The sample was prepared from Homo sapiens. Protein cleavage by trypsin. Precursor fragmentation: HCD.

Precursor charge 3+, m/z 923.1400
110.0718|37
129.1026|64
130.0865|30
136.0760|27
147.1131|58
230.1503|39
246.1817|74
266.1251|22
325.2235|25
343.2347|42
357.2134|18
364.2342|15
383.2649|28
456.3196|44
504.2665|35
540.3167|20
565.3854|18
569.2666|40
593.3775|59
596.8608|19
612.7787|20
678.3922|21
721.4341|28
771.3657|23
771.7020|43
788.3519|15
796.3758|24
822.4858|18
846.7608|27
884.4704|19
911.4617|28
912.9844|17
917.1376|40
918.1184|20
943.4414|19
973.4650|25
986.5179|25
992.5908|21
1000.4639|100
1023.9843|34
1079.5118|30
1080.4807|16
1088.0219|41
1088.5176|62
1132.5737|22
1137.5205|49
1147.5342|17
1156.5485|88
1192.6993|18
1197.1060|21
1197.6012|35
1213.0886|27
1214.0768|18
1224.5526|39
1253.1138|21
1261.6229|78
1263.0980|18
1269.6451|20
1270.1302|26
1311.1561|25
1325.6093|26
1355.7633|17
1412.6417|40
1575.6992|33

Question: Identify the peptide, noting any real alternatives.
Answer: TKLLHQTGLSLYSTSHGFYEEEVK
Assignment confidence: very strong

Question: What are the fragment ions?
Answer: 110.07 H immonium, 129.10 y(1)-H2O, 130.09 y(1)-NH3, 136.08 Y immonium, 147.11 y(1), 230.15 b(2), 246.18 y(2), 266.13 HQ internal, 325.22 b(3)-H2O, 343.23 b(3), 357.21 y(3)-H2O, 364.23 LLH internal, 456.32 b(4), 504.27 y(4), 540.32 b(10)(2+), 565.39 a(5), 569.27 y(9)(2+), 593.38 b(5), 596.86 b(11)(2+), 612.78 y(10)(2+), 678.39 b(12)(2+), 721.43 b(6), 788.35 y(13)(2+), 796.38 y(6), 822.49 b(7), 846.76 y(22)(3+), 884.47 b(16)(2+), 912.98 b(17)(2+), 917.14 precursor-H2O(3+), 943.44 y(7), 973.47 y(17)(2+), 986.52 b(18)(2+), 992.59 b(9), 1000.46 y(8), 1023.98 y(18)(2+), 1079.51 y(19)-NH3(2+), 1088.02 y(19)(2+), 1088.52 y(19)(2+) 13C, 1132.57 b(20)(2+), 1137.52 y(9), 1147.53 y(20)-H2O(2+), 1156.55 y(20)(2+), 1192.70 b(11), 1197.11 b(21)(2+), 1197.60 b(21)(2+) 13C, 1213.09 y(21)(2+), 1224.55 y(10), 1253.11 b(22)-NH3(2+), 1261.62 b(22)(2+), 1269.65 y(22)(2+), 1311.16 b(23)(2+), 1325.61 y(11), 1355.76 b(12), 1412.64 y(12), 1575.70 y(13)